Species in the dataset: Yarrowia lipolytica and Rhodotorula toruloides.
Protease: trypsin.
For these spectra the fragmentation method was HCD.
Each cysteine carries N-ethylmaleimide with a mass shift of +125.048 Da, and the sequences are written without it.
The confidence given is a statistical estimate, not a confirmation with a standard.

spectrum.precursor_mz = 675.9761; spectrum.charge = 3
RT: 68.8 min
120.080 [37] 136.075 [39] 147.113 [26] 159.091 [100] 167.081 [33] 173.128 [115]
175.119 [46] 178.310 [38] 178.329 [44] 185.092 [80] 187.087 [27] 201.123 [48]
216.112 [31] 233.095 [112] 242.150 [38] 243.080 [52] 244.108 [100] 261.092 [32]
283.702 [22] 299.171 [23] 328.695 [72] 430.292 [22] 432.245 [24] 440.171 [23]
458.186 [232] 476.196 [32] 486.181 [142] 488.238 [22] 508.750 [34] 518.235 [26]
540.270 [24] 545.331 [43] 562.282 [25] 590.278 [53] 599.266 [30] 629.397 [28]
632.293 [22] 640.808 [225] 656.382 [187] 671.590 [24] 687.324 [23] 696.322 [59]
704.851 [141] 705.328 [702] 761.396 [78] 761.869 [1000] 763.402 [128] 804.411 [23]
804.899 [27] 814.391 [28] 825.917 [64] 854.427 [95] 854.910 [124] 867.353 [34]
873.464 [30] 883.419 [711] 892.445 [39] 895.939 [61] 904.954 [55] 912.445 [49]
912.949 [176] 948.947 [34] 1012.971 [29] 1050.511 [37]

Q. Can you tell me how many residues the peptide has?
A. It has 16 residues.

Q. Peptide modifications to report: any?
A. No modifications to list.

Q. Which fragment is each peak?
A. y1 +R at 175.119, y3 +VR at 430.292, y5 +PE at 656.382, y5++ at 328.695, y8++ +MND at 508.750, y9++ +Y at 590.278, y10++ +T at 640.808, y11++ +E at 705.328, y12++ +I at 761.869, y13++ +W at 854.910, y14++ +G at 883.419, y15++ +M at 948.947, b2 +EM at 261.092, y10-NH3++ at 632.293, y11-H2O++ at 696.322, b2-H2O at 243.080, b4-H2O at 486.181, b5-H2O at 599.266, a2 at 233.095, GW-CO internal at 216.112, GW internal at 244.108, immonium Y at 136.075, immonium W at 159.091

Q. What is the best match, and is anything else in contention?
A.
- EMGWIETYMNDPEVRR [99%]
Probable second peptide in the scan: LQAESGRPHFVEGLEGTESMLDAVK (4+, m/z 675.84): y1 at 147.113, b2 at 242.150, y4 at 432.245, y5 at 545.331, y7 at 763.402, y8 at 892.445, y10 at 1050.511